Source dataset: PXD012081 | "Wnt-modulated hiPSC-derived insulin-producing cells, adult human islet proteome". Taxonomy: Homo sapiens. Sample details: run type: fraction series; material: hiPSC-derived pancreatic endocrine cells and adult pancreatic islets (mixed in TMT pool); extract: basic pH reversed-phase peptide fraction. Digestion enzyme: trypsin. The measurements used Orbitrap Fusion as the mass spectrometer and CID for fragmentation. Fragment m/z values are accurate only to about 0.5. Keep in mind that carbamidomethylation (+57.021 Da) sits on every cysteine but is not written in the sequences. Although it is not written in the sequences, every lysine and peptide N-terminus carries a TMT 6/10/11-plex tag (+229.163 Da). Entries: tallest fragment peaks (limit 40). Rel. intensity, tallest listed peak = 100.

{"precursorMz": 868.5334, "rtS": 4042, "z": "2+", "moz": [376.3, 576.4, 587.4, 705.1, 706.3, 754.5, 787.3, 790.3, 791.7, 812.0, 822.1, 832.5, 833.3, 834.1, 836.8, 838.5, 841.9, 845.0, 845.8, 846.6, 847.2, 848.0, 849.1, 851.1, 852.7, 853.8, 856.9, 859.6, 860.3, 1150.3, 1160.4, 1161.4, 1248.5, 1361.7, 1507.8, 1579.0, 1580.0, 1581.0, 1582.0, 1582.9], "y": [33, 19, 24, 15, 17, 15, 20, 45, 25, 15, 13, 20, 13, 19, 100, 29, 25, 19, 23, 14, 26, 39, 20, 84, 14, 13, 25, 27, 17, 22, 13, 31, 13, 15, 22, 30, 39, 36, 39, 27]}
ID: KAEIMESIK
Confidence: 0.99
Other candidates: none
Mods: only the fixed ones
Molecular formula: C69[13C]12H141N14[15N]3O21S
Calculated mass: 1735.0522 Da
Precursor error: +0.0 ppm
Intensity explained: 10%
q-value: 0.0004
Taxon: Homo sapiens
Neutral mass: 1735.052 Da
Peaks accounted for: 376.3: y1 | 576.4: y3 | 587.4: b1 | 859.6: precursor-H2O 2+